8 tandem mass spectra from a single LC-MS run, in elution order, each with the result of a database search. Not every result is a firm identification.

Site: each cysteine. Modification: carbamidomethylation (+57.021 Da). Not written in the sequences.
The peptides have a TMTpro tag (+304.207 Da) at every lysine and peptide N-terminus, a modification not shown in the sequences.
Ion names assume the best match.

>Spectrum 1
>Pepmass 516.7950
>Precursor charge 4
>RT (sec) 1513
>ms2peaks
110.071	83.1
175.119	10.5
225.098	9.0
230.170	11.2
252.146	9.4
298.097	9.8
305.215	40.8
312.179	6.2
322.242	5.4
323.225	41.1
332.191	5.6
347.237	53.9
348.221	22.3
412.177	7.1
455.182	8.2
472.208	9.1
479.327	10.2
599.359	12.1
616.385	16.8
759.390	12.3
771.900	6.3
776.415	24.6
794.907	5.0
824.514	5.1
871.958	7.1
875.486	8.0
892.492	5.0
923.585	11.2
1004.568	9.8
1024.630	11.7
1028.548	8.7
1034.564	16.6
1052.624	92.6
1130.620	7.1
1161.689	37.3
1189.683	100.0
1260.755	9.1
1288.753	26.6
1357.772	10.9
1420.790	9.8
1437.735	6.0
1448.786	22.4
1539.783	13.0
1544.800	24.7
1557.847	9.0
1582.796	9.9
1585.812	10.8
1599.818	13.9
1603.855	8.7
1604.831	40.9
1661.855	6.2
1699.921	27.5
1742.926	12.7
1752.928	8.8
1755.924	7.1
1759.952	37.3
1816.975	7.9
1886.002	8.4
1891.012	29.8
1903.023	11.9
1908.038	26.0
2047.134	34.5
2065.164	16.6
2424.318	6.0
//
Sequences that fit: not identified
Precursor neutral mass: 2063.151 Da

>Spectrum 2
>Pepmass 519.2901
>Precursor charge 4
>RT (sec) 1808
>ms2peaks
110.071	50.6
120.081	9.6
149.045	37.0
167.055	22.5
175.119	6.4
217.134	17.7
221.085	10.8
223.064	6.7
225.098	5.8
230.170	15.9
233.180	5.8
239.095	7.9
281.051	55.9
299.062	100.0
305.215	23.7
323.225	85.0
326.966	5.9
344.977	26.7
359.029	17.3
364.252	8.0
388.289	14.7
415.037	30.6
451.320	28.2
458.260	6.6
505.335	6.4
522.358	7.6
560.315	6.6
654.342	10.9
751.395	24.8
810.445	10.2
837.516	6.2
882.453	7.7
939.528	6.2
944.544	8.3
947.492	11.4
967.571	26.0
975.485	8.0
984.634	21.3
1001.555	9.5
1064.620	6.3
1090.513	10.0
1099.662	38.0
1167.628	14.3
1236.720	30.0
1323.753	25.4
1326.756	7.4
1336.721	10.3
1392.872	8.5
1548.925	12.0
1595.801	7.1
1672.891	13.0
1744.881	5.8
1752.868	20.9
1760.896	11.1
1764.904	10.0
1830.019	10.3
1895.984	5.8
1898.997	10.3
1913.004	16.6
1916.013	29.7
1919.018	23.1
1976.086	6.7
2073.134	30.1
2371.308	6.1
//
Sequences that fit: unassigned
Precursor neutral mass: 2073.131 Da

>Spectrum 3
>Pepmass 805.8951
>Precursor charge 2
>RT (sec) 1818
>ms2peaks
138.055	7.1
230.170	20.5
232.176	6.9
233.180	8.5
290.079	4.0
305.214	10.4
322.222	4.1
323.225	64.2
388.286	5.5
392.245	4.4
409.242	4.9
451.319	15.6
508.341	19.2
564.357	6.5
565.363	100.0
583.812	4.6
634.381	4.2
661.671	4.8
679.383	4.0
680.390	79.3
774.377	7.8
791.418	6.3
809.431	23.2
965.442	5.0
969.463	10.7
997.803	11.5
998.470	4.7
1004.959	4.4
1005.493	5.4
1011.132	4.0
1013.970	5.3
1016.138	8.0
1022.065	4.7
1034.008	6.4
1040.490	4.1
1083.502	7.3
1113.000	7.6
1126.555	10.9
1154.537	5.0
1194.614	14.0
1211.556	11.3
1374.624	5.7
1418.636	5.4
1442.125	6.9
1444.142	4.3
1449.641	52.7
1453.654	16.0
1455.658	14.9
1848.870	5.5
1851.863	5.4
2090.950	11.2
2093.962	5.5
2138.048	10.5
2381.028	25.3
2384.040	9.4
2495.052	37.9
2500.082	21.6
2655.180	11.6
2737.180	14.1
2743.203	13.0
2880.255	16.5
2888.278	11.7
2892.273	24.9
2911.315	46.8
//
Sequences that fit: none found
Precursor neutral mass: 1609.776 Da

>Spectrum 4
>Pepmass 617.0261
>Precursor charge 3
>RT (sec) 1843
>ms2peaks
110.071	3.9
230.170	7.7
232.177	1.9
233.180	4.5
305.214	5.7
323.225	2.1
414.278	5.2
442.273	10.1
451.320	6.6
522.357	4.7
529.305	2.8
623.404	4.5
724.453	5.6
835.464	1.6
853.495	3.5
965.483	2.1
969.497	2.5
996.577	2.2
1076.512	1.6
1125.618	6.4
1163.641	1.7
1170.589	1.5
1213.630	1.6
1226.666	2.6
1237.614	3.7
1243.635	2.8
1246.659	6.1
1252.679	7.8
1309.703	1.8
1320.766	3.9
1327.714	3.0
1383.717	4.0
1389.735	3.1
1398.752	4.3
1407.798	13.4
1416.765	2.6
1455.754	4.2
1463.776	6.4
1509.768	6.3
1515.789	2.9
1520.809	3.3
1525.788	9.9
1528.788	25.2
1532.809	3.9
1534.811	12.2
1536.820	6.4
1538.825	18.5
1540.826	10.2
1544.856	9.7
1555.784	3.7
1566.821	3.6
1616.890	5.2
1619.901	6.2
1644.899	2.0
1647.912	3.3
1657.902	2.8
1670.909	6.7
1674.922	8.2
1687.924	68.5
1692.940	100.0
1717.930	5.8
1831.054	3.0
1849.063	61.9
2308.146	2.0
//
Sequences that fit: unidentified
Precursor neutral mass: 1848.056 Da

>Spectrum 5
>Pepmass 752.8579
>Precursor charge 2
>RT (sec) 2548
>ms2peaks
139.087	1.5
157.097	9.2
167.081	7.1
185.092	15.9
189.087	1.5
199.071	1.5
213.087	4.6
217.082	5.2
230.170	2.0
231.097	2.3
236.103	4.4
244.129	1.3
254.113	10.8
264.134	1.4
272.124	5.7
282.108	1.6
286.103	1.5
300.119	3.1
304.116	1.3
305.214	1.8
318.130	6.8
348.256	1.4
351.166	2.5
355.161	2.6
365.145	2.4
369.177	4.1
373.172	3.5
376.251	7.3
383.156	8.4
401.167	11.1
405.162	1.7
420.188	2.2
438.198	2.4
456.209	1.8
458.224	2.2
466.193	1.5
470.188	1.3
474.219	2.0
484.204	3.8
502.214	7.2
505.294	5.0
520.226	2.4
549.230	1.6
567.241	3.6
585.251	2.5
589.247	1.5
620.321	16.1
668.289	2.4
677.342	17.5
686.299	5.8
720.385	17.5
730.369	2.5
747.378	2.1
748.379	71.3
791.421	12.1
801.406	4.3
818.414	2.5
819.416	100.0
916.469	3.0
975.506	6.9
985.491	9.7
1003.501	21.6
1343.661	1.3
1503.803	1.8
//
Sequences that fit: unknown
Precursor neutral mass: 1503.701 Da

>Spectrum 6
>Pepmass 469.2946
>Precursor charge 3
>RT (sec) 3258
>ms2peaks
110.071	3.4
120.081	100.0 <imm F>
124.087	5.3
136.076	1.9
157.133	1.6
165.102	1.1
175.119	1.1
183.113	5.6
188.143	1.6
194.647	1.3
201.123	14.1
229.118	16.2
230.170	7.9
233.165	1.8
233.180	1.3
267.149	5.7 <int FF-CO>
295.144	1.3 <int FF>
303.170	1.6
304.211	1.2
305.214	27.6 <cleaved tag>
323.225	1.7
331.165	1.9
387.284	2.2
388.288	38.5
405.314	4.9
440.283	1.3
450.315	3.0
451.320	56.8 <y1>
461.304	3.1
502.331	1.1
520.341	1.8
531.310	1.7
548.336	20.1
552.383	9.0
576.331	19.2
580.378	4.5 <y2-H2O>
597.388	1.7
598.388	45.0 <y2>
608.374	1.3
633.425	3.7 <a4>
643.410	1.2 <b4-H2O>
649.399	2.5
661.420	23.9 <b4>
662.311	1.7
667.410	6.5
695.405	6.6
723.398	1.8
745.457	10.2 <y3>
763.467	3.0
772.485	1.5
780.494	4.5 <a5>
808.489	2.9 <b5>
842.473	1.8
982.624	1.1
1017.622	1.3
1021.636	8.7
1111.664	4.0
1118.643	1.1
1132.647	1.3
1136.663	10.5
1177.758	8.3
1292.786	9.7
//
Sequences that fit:
  AVSVFFK - 0.30
  none of these - 0.70
Precursor neutral mass: 1404.862 Da

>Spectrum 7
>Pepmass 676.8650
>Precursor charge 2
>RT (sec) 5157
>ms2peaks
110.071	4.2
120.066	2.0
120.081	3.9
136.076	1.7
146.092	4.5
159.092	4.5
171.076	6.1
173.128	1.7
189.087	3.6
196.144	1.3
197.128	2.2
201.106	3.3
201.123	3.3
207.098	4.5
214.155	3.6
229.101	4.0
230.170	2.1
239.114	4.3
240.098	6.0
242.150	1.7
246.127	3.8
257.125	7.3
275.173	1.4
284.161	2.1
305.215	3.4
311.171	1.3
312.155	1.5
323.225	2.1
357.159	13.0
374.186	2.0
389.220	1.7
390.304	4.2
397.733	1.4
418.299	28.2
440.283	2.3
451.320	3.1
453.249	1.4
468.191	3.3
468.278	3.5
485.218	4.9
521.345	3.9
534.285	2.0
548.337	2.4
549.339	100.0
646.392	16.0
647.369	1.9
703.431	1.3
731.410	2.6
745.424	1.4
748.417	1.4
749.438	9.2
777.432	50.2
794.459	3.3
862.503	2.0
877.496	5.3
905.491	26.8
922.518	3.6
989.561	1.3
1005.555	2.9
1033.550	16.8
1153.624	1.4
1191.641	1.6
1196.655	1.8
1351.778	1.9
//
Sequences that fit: not identified
Precursor neutral mass: 1351.715 Da

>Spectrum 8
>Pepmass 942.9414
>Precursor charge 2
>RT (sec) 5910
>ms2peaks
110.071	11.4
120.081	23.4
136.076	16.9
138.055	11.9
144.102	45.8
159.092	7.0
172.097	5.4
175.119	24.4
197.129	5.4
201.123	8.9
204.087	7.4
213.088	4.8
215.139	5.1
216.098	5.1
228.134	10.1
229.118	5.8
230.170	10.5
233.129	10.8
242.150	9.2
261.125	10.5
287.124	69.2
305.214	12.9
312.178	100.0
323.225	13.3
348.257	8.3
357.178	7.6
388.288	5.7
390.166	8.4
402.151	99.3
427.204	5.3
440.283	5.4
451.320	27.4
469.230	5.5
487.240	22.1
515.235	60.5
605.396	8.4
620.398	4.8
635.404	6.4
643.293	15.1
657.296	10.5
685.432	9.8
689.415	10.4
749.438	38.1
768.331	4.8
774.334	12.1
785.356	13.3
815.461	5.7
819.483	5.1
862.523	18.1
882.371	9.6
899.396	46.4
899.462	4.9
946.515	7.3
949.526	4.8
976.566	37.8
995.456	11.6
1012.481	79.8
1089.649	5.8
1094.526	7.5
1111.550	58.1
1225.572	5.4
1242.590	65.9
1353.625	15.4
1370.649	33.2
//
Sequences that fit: unassigned
Precursor neutral mass: 1883.868 Da

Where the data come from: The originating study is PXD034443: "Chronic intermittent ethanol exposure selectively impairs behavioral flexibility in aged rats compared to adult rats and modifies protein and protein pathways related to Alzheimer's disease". Taxon: Rattus norvegicus. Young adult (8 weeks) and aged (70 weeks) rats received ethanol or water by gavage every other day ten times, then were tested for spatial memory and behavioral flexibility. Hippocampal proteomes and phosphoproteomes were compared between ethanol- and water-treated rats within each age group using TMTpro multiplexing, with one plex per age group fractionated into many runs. Experimental condition: material: hippocampus; time: young adult (8 weeks old at start); tmt mix: ethanol gavage and water gavage rats; fraction: 12. Protease for the digest: trypsin. The spectra were recorded on Q Exactive HF.